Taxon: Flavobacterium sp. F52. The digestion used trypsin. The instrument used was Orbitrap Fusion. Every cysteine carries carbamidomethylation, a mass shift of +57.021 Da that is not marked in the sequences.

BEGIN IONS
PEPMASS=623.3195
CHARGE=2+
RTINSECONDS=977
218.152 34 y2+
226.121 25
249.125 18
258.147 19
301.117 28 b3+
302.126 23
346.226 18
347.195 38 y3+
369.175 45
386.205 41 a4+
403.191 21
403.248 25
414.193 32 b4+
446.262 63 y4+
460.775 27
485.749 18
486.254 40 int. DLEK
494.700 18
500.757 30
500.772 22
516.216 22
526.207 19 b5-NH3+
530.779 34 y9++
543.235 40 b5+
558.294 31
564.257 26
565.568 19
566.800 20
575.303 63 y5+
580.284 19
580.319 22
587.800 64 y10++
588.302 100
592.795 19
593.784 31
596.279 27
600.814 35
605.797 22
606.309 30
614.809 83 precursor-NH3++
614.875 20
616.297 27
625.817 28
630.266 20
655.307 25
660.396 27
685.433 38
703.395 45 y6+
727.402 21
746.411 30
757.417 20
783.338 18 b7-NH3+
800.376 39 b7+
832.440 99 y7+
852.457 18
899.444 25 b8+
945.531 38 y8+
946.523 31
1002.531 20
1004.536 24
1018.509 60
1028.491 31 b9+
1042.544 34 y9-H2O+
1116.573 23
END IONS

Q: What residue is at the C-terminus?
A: Lysine [K].

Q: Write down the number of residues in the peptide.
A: Residues: 11.

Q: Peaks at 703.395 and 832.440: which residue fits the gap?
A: Peak-to-peak difference 129.045; matches glutamate (E), residue mass 129.043.

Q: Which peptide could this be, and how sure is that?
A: ANDLEKEVEAK (90%)

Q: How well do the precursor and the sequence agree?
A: Calculated m/z 623.3197 implies an error of -0.3 ppm.

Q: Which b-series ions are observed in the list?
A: b3, b4, b5, b7, b8 and b9.